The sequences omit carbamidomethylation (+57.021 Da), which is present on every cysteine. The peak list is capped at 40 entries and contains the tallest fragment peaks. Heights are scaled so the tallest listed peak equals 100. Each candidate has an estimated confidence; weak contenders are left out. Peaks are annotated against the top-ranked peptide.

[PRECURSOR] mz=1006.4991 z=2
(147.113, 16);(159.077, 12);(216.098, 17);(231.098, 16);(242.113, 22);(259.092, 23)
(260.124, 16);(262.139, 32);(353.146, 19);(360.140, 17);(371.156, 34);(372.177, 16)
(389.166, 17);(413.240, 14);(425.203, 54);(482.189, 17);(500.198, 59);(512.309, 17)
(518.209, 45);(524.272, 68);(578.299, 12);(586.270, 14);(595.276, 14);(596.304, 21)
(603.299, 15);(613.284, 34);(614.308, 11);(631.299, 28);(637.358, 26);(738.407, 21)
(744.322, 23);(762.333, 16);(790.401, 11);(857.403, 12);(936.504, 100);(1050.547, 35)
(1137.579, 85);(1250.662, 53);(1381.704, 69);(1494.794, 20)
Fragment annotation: 147.11 = y1+ | 262.14 = y2+ | 425.20 = y3+ | 524.27 = y4+ | 637.36 = y5+ | 738.41 = y6+ | 936.50 = y8+ | 1050.55 = y9+ | 1137.58 = y10+ | 1250.66 = y11+ | 1381.70 = y12+ | 1494.79 = y13+ | 159.08 = b2+ | 260.12 = b3+ | 389.17 = b4+ | 518.21 = b5+ | 631.30 = b6+ | 762.33 = b7+ | 242.11 = b3-H2O+ | 371.16 = b4-H2O+ | 500.20 = b5-H2O+ | 613.28 = b6-H2O+ | 744.32 = b7-H2O+ | 857.40 = b8-H2O+ | 603.30 = a6+ | 231.10 = internal-TE | 259.09 = internal-EE | 360.14 = internal-TEE | 372.18 = internal-EEI | 413.24 = internal-PTTI | 512.31 = internal-PTTIV
Sequences that fit:
  TGTEEIMLSNPTTIVYDK (high)
PTMs: none | Chemical formula: C87H142N20O32S | Calculated mass: 2010.9820 Da | Precursor mass error: +0.8 ppm | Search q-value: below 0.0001

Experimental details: Sample organism: Helicobacter cinaedi CCUG 18818 = ATCC BAA-847. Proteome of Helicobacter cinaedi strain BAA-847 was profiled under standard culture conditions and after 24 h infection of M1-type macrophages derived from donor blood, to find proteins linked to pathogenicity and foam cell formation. Sample details: strain: ATCC BAA-847. Digestion: trypsin. The mass spectrometer used for acquisition was Q Exactive HF.